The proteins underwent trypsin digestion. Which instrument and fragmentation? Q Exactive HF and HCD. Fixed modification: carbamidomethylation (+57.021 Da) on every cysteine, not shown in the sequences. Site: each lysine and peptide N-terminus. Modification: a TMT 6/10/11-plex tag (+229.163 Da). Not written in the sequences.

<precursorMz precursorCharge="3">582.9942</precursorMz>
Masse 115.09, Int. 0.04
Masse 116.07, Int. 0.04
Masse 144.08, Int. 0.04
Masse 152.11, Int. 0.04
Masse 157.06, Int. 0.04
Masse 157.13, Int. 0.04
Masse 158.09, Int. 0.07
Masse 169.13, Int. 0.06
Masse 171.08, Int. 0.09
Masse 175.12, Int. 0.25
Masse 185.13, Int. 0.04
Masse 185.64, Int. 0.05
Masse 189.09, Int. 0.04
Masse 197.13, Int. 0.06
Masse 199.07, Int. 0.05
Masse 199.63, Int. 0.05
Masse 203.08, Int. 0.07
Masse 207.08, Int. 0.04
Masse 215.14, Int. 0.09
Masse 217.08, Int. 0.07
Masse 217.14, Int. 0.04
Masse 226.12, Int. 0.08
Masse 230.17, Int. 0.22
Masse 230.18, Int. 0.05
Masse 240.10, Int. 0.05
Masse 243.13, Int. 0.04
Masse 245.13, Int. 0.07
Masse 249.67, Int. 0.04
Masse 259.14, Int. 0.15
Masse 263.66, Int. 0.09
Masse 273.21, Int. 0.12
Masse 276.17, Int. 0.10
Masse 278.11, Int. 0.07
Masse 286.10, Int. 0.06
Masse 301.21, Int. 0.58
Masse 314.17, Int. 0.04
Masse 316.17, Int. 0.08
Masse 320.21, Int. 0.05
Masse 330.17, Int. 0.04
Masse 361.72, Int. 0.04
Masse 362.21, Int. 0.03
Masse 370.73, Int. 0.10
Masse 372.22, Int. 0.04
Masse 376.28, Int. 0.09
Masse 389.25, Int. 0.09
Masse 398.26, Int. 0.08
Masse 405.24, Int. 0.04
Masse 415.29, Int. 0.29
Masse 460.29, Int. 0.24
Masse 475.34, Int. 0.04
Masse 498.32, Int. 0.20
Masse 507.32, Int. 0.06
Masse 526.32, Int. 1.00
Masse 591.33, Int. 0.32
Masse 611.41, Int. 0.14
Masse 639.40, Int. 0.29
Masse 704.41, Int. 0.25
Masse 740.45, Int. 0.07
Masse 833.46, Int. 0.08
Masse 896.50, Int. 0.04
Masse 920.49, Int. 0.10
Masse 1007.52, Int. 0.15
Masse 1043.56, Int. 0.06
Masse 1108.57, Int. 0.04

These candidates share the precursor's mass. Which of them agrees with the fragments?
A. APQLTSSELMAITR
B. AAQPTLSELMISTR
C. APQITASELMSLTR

A, which is APQLTSSELMAITR.

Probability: 99%
Marked peaks: 526.32 b(3); 301.21 b(1); 591.33 y(5); 639.40 b(4); 704.41 y(6); 175.12 y(1); 460.29 y(4); 230.17 cleaved tag; 498.32 a(3); 259.14 y(2)-NH3; 1007.52 y(9); 611.41 a(4); 273.21 a(1); 920.49 y(8); 276.17 y(2); 215.14 int LT; 171.08 int TS-H2O; 389.25 y(3); 833.46 y(7); 226.12 int PQ; 316.17 int LMA; 398.26 b(2); 158.09 y(1)-NH3; 203.08 int MA; 217.08 int SE; 740.45 b(5); 245.13 int LM; 197.13 int LT-H2O; 1043.56 b(8); 199.07 int SE-H2O; 1108.57 y(10); 372.22 y(3)-NH3; 896.50 b(7)-H2O; 185.13 int AI; 217.14 int LM-CO; 330.17 int SEL; 157.13 int AI-CO; 189.09 int TS; 243.13 int EL